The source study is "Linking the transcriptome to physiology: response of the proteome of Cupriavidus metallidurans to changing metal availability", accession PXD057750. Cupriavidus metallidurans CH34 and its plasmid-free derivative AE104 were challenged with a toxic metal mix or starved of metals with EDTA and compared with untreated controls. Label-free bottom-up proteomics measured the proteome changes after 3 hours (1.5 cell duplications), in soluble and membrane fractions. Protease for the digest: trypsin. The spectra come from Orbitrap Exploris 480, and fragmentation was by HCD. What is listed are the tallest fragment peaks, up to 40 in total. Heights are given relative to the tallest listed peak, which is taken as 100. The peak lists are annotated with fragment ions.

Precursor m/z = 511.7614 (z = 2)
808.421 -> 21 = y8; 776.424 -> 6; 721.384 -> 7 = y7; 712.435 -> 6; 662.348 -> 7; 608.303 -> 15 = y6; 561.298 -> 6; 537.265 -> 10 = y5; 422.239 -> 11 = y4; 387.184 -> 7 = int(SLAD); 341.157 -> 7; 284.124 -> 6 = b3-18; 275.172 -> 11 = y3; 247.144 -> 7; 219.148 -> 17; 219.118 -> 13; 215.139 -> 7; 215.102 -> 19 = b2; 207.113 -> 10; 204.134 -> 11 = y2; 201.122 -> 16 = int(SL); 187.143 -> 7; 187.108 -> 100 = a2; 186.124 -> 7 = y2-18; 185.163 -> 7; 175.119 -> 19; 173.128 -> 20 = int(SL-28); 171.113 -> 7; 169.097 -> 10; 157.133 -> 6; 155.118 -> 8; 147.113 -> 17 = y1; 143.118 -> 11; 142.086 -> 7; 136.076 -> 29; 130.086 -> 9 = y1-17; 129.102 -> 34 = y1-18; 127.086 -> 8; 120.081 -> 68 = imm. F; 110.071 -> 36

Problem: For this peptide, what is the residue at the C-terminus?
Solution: It is lysine (K).

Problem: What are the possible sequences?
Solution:
1. DVSLADFAGK (prob. 0.99)

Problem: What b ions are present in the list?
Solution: b2.

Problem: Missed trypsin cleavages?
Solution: Zero.